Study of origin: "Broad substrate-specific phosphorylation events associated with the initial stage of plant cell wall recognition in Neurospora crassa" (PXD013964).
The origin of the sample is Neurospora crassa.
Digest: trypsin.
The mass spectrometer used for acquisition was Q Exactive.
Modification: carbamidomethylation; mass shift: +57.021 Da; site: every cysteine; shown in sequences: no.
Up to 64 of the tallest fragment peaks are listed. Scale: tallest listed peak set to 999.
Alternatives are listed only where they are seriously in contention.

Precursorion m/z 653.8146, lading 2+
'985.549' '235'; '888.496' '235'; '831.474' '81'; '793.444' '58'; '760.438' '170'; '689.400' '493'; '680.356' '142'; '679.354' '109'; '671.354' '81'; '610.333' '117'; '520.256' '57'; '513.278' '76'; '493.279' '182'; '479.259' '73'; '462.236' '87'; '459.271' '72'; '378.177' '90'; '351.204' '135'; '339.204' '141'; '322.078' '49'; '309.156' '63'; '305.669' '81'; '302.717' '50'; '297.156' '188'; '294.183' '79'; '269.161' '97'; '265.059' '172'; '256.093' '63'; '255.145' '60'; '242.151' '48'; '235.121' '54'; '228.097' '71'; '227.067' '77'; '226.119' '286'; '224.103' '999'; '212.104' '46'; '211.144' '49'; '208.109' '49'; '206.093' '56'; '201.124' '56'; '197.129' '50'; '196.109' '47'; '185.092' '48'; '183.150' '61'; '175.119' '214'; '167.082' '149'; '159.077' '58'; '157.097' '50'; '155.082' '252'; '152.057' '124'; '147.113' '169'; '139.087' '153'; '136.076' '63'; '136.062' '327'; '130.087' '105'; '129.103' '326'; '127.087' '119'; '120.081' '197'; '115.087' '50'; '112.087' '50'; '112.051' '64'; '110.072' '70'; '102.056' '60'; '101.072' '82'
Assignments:
147.113 y1
294.183 y2
351.204 y3
479.259 y4
689.400 y6
760.438 y7
831.474 y8
888.496 y9
985.549 y10
493.279 y10 2+
265.059 b2
322.078 b3
129.103 y1-H2O
130.087 y1-NH3
462.236 y4-NH3
513.278 y11-NH3 2+
167.082 b2-H3PO4
224.103 b3-H3PO4
378.177 b5-H3PO4
520.256 b7-H3PO4
127.087 internal PG-CO
155.082 internal PG
183.150 internal PL-CO
211.144 internal PL
212.104 internal GPG
226.119 internal PGA
242.151 internal LQ
297.156 internal PGAA
309.156 internal PGPG
339.204 internal PLQ
101.072 Q immonium
120.081 F immonium
Suggested sequence: S(+79.97)PGPGAAPLQGFK
Reliability: confident
Other candidates: n/a
PTMs: phosphorylation on S1; Molecular formula: C56H88N15O19P; Calculated monoisotopic mass: 1305.6119 Da; Explained intensity: 67%; Order taken from the database: S1-P2, P8-L9